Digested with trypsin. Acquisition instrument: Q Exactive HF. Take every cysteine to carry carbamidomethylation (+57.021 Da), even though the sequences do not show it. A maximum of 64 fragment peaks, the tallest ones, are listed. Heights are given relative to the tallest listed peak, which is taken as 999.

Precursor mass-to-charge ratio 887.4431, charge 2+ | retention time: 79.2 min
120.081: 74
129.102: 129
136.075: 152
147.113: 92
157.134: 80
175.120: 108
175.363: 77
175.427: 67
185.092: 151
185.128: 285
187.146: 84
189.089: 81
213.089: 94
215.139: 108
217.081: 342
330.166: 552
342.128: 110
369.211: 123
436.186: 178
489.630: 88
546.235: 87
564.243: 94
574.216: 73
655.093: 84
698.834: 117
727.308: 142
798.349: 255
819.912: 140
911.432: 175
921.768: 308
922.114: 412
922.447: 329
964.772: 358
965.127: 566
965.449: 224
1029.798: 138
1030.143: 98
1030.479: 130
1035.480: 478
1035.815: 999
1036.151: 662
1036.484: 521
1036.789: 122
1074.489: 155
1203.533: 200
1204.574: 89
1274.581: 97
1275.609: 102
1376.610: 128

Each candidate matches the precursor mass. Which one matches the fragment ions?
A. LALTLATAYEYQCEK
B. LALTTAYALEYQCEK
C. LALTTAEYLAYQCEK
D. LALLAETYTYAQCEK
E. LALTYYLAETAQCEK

Answer: C

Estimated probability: 99%
Interpreted peaks:
- 129.10: y1-H2O
- 136.08: Imm-Y
- 147.11: y1
- 157.13: a2
- 185.13: b2
- 436.19: y3
- 546.24: y4-H2O
- 564.24: y4
- 727.31: y5
- 798.35: y6
- 911.43: y7
- 1074.49: y8
- 1203.53: y9
- 1274.58: y10